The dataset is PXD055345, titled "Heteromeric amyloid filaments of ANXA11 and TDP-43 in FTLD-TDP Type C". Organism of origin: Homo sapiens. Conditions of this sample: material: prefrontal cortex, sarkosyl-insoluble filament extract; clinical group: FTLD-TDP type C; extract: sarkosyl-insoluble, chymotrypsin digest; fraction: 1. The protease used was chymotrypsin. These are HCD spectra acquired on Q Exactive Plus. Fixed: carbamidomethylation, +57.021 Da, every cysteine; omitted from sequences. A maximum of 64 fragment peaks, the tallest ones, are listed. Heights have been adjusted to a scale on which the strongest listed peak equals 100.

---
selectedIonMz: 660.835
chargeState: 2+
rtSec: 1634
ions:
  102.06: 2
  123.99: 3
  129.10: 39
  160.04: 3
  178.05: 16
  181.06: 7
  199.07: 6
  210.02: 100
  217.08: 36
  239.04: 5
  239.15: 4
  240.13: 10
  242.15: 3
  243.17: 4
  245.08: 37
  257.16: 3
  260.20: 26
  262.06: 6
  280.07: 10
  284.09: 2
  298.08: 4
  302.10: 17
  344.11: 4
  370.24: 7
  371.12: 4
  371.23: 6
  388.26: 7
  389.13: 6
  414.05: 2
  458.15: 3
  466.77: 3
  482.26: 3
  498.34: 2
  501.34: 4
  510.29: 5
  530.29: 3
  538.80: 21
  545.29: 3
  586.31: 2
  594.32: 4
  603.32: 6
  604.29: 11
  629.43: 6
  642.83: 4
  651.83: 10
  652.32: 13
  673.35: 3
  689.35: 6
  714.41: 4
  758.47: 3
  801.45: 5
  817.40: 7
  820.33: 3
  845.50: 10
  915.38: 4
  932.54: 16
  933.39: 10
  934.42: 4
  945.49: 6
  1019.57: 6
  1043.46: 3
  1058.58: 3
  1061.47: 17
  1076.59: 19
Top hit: DQ[+0.9840]GSSSEKIQKL
Confidence in the match: very high, 99%
Other contenders: nothing close
Mods: deamidation on Q2; Molecular formula: C54H93N15O23; Share of listed intensity explained: 52%; Bonds covered: 10 of 11; Protein: Chymotrypsinogen A (P00766); Order not shown by the fragments: K11-L12
What each peak is: y2 at 260.20, y3 at 388.26, y4 at 501.34, y5 at 629.43, y6 at 758.47, y7 at 845.50, y8 at 932.54, y8(2+) at 466.77, y9 at 1019.57, y9(2+) at 510.29, y10 at 1076.59, y10(2+) at 538.80, y11(2+) at 603.32, b2 at 245.08, b3 at 302.10, b4 at 389.13, b8 at 820.33, b10 at 1061.47, y2-NH3 at 243.17, y3-H2O at 370.24, y3-NH3 at 371.23, y10-H2O at 1058.58, y11-H2O(2+) at 594.32, b3-H2O at 284.09, b4-H2O at 371.12, b5-H2O at 458.15, b10-H2O at 1043.46, a2 at 217.08, prec-H2O(2+) at 651.83, prec-NH3(2+) at 652.32, int. IQ at 242.15, int. QK at 257.16, int. KIQK at 498.34, imm. E at 102.06